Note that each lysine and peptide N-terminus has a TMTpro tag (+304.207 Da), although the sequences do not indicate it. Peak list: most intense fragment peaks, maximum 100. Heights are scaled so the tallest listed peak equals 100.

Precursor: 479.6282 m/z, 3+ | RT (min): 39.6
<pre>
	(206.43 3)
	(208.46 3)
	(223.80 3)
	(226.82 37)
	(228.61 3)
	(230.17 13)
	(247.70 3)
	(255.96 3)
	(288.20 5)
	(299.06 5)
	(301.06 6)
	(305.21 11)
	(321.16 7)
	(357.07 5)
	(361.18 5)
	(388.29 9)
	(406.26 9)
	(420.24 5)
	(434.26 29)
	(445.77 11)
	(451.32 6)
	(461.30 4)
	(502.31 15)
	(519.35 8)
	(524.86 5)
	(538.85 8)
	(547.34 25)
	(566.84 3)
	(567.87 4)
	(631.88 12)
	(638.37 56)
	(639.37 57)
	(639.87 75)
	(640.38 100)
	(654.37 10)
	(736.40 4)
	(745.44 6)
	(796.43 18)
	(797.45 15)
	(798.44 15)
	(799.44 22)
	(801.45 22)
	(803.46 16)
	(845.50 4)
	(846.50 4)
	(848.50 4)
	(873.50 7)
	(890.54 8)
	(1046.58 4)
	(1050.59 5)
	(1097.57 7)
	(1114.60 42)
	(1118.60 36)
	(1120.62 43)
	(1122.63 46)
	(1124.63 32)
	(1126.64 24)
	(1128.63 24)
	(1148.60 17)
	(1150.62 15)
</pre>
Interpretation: ELPKGER
Assignment confidence: 0.90
Theoretical neutral mass: 1435.8644 Da; Precursor mass error: -1.1 ppm; Share of listed intensity explained: 14%; Bond coverage: 3 of 6; From protein: Zinc protease (Bd3869, Q6MGQ5); Position in protein: 665-671; Species: Bdellovibrio bacteriovorus; Precursor neutral mass: 1435.863 Da
Annotation: 361.18 = y3; 890.54 = y5; 445.77 = y5++; 502.31 = y6++; 434.26 = b1; 547.34 = b2; 538.85 = b4++; 873.50 = y5-NH3; 406.26 = a1; 519.35 = a2; 305.21 = whole tag

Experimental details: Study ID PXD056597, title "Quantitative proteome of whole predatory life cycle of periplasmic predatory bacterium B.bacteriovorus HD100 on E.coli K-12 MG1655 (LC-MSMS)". The sample material stems from Bdellovibrio bacteriovorus HD100. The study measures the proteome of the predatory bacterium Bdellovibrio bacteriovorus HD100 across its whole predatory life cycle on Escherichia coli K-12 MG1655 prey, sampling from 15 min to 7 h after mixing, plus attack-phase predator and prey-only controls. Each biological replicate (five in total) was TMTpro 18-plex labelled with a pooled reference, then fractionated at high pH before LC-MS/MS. Experimental condition: strain: HD100 and K-12 MG1655; material: cell pellet; genotype: wild type; medium: Ca/HEPES buffer. Peptides were produced with trypsin as the protease. The instrument in this experiment was Orbitrap Fusion Lumos.